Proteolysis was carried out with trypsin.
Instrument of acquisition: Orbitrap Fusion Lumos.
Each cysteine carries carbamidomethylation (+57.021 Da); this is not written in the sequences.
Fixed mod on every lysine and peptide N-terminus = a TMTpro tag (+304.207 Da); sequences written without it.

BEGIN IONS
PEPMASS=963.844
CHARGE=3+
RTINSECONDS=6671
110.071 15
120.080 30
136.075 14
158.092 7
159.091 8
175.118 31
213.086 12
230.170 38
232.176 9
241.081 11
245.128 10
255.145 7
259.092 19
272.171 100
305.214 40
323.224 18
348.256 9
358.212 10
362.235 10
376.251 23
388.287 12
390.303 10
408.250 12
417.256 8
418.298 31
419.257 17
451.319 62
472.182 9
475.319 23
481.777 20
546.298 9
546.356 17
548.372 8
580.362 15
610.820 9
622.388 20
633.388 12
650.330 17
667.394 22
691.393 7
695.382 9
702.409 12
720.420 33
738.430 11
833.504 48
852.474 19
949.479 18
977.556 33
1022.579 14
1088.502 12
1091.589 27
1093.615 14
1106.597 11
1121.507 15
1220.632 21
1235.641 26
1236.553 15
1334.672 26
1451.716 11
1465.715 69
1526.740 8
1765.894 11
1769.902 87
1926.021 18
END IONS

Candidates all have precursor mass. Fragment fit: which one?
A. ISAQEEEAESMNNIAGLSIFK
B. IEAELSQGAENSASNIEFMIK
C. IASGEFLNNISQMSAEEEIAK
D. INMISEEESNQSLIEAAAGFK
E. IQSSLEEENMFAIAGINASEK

Answer: E
b and y ions that find a matching peak: 2 for A, 2 for B, 6 for C, 4 for D and 16 for E.

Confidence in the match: 99%
Matched peaks: 120.080 -> F immonium | 305.214 -> tag ion | 390.303 -> a1 | 418.298 -> b1 | 451.319 -> y1 | 546.356 -> b2 | 580.362 -> y2 | 633.388 -> b3 | 667.394 -> y3 | 702.409 -> b4-H2O | 720.420 -> b4 | 738.430 -> y4 | 833.504 -> b5 | 852.474 -> y5 | 1022.579 -> y7 | 1091.589 -> b7 | 1093.615 -> y8 | 1220.632 -> b8 | 1334.672 -> b9 | 1465.715 -> b10